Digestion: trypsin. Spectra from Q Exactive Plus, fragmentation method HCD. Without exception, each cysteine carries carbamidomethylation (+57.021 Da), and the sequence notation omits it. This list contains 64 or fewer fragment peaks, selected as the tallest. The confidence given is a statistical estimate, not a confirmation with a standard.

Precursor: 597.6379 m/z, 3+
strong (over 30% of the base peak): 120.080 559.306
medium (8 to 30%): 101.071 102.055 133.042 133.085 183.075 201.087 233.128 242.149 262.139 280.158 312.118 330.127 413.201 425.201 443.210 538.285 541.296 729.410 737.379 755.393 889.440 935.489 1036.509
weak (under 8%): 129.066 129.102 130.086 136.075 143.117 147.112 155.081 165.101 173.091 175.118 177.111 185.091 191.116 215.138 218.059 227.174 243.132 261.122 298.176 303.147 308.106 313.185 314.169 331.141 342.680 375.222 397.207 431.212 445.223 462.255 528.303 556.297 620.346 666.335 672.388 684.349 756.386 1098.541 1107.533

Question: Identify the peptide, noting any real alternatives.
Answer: EAELLQAFCGIPSIDK
Assignment confidence: secure
Could also be: none

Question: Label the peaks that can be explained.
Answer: 559.306 (y5); 120.080 (F immonium); 729.410 (y7); 889.440 (y8); 413.201 (PSID internal); 133.042 (C(cam) immonium); 425.201 (b4-18); 280.158 (y5^2); 262.139 (y2); 330.127 (b3); 538.285 (b5-18); 755.393 (b7); 312.118 (b3-18); 183.075 (b2-18); 737.379 (b7-18); 102.055 (a1); 101.071 (Q immonium); 541.296 (y5-18); 201.087 (b2); 1036.509 (y9); 242.149 (LQ internal); 443.210 (b4); 462.255 (y4); 185.091 (PS internal); 556.297 (b5); 375.222 (y3); 218.059 (CG internal); 243.132 (EL internal); 147.112 (y1); 331.141 (CGI internal); 445.223 (y8^2); 173.091 (a2); 672.388 (y6); 314.169 (AEL internal); 298.176 (IPS internal); 684.349 (b6); 215.138 (EL-28 internal); 227.174 (LL internal); 1107.533 (y10); 308.106 (FC internal); 313.185 (LQA internal); 129.102 (y1-18); 666.335 (b6-18); 528.303 (a5); 130.086 (y1-17)

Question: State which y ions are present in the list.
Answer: y1, y2, y3, y4, y5, y6, y7, y8, y9 and y10.

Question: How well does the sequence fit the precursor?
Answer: Against the calculated m/z of 597.6380, the error is -0.1 ppm.

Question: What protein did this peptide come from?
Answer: Acylamino-acid-releasing enzyme (Mp_7g15830, A0AAF6C038), residues 121 to 136 (not unique: other genes encoding it, 1).